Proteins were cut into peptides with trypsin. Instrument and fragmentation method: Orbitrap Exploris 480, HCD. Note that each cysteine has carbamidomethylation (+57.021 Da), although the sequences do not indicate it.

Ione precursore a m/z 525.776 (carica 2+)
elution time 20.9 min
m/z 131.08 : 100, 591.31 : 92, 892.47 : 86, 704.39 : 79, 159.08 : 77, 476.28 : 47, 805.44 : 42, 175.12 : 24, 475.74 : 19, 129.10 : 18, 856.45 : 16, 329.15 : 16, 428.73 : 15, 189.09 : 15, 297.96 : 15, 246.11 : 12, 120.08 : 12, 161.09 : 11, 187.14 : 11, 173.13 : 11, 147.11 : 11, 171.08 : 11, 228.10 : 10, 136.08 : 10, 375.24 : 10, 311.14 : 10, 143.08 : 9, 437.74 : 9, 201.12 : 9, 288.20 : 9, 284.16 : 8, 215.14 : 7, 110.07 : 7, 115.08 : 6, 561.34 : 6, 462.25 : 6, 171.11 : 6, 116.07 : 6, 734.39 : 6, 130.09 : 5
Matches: {"SASTLDTSIR": 0.99}
Modified residues: none
Chemical formula: C42H75N13O18
Calculated mass: 1049.5353 Da
Stretches of unproven order: S1-A2
Explained peaks:
m/z 131.08 : 100 a2+, 591.31 : 92 y5+, 892.47 : 86 y8+, 704.39 : 79 y6+, 159.08 : 77 b2+, 476.28 : 47 y4+, 805.44 : 42 y7+, 175.12 : 24 y1+, 475.74 : 19 unknown, 129.10 : 18 unknown, 856.45 : 16 unknown, 329.15 : 16 b4-H2O+, 428.73 : 15 unknown, 189.09 : 15 internal ST, 297.96 : 15 unknown, 246.11 : 12 b3+, 120.08 : 12 unknown, 161.09 : 11 internal ST-CO, 187.14 : 11 internal TL-CO, 173.13 : 11 internal SI-CO, 147.11 : 11 unknown, 171.08 : 11 internal ST-H2O, 228.10 : 10 b3-H2O+, 136.08 : 10 unknown, 375.24 : 10 y3+, 311.14 : 10 unknown, 143.08 : 9 unknown, 437.74 : 9 y8-H2O++, 201.12 : 9 internal SI, 288.20 : 9 y2+, 284.16 : 8 unknown, 215.14 : 7 internal TL, 110.07 : 7 unknown, 115.08 : 6 unknown, 561.34 : 6 unknown, 462.25 : 6 unknown, 171.11 : 6 unknown, 116.07 : 6 unknown, 734.39 : 6 unknown, 130.09 : 5 unknown